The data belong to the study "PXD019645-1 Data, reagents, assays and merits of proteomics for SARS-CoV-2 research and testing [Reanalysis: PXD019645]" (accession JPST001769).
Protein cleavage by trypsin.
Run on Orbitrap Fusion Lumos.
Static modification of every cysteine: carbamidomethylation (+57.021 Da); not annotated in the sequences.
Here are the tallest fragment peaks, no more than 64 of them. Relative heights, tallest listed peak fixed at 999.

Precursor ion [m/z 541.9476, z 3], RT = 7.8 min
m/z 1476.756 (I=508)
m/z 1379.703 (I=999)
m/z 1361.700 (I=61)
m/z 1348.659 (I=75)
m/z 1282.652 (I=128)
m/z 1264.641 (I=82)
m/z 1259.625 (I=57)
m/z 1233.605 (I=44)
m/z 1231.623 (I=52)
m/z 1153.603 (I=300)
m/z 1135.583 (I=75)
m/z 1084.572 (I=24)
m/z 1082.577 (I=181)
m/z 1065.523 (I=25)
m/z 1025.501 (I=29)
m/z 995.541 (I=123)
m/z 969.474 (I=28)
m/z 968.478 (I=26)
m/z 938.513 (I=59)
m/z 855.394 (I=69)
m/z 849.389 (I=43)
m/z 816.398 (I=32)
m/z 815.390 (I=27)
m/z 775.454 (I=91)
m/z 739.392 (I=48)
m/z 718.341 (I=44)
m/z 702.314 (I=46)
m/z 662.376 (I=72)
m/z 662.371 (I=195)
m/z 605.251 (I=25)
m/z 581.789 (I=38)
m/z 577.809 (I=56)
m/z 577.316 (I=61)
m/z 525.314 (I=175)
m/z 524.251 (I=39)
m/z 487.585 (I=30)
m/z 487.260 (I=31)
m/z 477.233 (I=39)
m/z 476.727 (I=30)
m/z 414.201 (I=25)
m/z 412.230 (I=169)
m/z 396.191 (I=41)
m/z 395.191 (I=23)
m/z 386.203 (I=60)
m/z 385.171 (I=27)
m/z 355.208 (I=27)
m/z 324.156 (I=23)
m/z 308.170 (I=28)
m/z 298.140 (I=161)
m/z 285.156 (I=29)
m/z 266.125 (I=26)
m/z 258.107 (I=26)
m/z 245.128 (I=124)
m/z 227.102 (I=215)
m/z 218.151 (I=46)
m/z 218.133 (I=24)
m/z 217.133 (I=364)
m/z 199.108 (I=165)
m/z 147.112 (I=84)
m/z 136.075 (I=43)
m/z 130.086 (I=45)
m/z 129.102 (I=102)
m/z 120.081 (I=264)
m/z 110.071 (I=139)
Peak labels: [(147.112, "y1"), (218.151, "y2"), (355.208, "y3"), (412.230, "y4"), (525.314, "y5"), (662.371, "y6"), (775.454, "y7"), (938.513, "y8"), (995.541, "y9"), (1082.577, "y10"), (1153.603, "y11"), (1282.652, "y12"), (1379.703, "y13"), (1476.756, "y14"), (245.128, "b2"), (129.102, "y1-18"), (130.086, "y1-17"), (1264.641, "y12-18"), (1361.700, "y13-18"), (524.251, "b5-18"), (217.133, "a2"), (199.108, "int(PE-28)"), (227.102, "int(PE)"), (266.125, "int(GHA)"), (298.140, "int(PEA)"), (308.170, "int(HIG)"), (324.156, "int(PPE)"), (385.171, "int(PEAS)"), (395.191, "int(PPEA)"), (110.071, "imm. H"), (120.081, "imm. F"), (136.075, "imm. Y")]
Assignment: FPPEASGYLHIGHAK (confidence 99%)
Modified residues: none
Molecular formula: C76H110N20O20
Explained intensity: 79%
Bonds covered: 14 of 14
Precursor neutral mass: 1622.821 Da